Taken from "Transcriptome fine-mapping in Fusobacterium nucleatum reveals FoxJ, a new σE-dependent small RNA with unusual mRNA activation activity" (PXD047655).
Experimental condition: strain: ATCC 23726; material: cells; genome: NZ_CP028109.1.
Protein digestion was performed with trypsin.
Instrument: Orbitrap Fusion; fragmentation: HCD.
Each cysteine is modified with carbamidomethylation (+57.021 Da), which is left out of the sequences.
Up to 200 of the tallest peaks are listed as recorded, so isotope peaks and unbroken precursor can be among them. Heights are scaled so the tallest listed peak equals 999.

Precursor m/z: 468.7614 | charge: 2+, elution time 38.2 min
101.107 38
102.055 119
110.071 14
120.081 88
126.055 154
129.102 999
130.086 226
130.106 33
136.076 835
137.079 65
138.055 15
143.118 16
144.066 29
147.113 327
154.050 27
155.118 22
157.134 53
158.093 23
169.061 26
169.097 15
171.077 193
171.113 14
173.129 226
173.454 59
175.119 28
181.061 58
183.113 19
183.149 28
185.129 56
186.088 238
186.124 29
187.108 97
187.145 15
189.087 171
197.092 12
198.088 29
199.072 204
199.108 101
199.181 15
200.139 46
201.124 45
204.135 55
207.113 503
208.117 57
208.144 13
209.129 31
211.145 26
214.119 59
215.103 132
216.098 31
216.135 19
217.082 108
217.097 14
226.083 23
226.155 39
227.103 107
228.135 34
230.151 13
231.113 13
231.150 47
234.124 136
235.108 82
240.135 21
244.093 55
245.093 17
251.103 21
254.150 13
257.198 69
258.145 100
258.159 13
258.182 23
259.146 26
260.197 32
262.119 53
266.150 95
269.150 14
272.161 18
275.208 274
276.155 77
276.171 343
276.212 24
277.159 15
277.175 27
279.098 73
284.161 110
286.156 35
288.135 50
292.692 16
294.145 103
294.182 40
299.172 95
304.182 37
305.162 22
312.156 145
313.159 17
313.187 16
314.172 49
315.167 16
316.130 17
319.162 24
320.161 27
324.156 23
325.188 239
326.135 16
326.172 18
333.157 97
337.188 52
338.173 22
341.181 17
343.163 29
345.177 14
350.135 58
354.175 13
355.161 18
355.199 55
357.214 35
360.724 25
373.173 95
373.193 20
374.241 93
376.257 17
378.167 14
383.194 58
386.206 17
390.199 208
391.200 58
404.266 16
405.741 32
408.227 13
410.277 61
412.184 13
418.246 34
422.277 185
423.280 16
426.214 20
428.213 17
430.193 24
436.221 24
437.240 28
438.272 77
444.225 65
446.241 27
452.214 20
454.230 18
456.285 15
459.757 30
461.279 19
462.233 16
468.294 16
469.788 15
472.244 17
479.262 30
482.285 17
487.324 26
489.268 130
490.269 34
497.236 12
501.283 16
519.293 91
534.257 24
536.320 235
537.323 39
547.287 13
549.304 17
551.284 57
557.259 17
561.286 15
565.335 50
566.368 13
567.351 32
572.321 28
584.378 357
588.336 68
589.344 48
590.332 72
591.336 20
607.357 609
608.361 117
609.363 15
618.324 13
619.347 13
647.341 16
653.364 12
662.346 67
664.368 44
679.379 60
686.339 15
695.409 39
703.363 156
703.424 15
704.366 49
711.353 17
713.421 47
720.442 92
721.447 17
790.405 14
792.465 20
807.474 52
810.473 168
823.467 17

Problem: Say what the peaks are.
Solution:
101.11  imm(K)
102.06  a1
120.08  imm(F)
129.10  y1-H2O
130.09  y1-NH3
130.11  y1-H2O iso1
147.11  y1
189.09  a2
199.07  b2-H2O
217.08  b2
254.15  int. SIA-H2O
257.20  y2-H2O
258.18  y2-NH3
272.16  int. SIA
275.21  y2
276.21  y2 iso1
299.17  int. IAN
304.18  y5++
312.16  b3-H2O
313.16  b3-H2O iso1
333.16  int. ANF
360.72  y6++
383.19  b4-H2O
386.21  int. SIAN
404.27  y3-H2O
422.28  y3
423.28  y3 iso1
446.24  int. IANF
459.76  precursor-H2O++
497.24  b5-H2O
519.29  y4-NH3
536.32  y4
537.32  y4 iso1
590.33  y5-NH3
591.34  y5-NH3 iso1
607.36  y5
608.36  y5 iso1
609.36  y5 iso2
720.44  y6
721.45  y6 iso1
790.41  b7
807.47  y7

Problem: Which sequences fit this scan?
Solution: ESIANFKK
Confidence: 99%